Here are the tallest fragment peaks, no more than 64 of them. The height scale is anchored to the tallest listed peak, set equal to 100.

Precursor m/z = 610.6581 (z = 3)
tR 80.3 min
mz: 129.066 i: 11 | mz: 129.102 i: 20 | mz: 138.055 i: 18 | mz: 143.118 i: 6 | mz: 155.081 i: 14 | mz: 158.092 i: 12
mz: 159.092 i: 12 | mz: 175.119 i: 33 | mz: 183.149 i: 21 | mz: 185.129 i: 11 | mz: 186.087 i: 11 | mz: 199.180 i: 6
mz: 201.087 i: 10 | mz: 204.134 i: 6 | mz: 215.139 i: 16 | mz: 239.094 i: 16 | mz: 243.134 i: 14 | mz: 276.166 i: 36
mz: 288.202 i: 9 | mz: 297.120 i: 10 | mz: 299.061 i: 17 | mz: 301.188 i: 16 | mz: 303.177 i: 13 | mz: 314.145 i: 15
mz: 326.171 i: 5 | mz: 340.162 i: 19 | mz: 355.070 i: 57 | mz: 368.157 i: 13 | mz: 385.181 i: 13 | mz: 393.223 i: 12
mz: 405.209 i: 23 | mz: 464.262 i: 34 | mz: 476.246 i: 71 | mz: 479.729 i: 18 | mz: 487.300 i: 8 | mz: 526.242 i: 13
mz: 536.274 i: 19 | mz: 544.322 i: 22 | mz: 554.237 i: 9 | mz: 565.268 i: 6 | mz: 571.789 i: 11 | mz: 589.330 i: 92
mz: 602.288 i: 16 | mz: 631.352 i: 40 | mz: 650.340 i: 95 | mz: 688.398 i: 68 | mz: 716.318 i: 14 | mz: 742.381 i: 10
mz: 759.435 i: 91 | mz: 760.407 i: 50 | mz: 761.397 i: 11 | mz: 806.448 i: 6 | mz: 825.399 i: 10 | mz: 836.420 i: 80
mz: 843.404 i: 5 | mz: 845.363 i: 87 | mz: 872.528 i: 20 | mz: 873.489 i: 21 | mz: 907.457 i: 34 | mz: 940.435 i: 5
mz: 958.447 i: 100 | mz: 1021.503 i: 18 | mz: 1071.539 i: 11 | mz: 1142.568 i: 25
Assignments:
m/z 175.119: y1
m/z 276.166: y2
m/z 405.209: y3
m/z 476.246: y4
m/z 589.330: y5
m/z 688.398: y6
m/z 759.435: y7
m/z 872.528: y8
m/z 716.318: b7
m/z 845.363: b8
m/z 958.447: b9
m/z 479.729: b9^2+
m/z 1071.539: b10
m/z 536.274: b10^2+
m/z 1142.568: b11
m/z 571.789: b11^2+
m/z 158.092: y1-17
m/z 940.435: b9-18
m/z 185.129: internal LA
m/z 201.087: internal AE
m/z 215.139: internal EL-28
m/z 243.134: internal EL
Proposed peptides:
  KAQDSDAELLAVLAETR [confident, 99%]
Mods: none
Elemental formula: C77H132N22O29
Mass error: -0.3 ppm
Bonds covered: 10 of 16
Protein: Uncharacterized protein (Pden_0427, A1AZ47)
Protein's organism: Paracoccus denitrificans
Stretches of unproven order: K1-A7
Another precursor seems to contribute: AGANAWWAAFR (2+, m/z 610.80): b2 129.066, b4 314.145, b5 385.181, y3 393.223, y4 464.262, y5 650.340, y6 836.420, y7 907.457, y8 1021.503

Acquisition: The sample was taken from Paracoccus denitrificans SD1. Recorded for this sample: material: cells. Peptides were produced with trypsin as the protease. Peptides were fragmented with HCD and the spectra were recorded on Orbitrap Exploris 480.